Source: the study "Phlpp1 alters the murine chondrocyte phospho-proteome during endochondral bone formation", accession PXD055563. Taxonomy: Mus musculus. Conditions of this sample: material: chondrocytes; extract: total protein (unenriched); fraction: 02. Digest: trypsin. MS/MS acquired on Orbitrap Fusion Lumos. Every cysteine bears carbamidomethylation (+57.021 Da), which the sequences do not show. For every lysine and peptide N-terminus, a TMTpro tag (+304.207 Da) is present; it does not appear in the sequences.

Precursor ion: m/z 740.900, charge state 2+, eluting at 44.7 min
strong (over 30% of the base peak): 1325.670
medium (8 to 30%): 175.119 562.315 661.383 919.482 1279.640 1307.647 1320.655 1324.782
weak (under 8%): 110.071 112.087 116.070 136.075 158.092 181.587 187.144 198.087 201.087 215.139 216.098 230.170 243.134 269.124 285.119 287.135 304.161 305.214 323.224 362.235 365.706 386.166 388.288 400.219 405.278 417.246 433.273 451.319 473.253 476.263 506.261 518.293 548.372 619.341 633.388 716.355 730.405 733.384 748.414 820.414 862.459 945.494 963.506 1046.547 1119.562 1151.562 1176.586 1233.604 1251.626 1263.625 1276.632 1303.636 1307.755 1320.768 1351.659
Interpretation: GAEVSNTTLER (99%)
Mods: only the fixed ones
Calculated mass: 1479.7854 Da
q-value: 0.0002
Source protein: Zinc phosphodiesterase ELAC protein 2 (Elac2, Q80Y81)
Protein positions: 609-619
Assignments: y1 (175.119), y2 (304.161), y3 (417.246), y4 (518.293), y5 (619.341), y6 (733.384), y7 (820.414), y8 (919.482), y10 (1119.562), b1 (362.235), b2 (433.273), b3 (562.315), b4 (661.383), b5 (748.414), b6 (862.459), b7 (963.506), y1-NH3 (158.092), y2-NH3 (287.135), y3-NH3 (400.219), y6-NH3 (716.355), b5-H2O (730.405), b7-H2O (945.494), b8-H2O (1046.547), a2 (405.278), a4 (633.388), R-NH3 immonium (112.087), whole tag (305.214)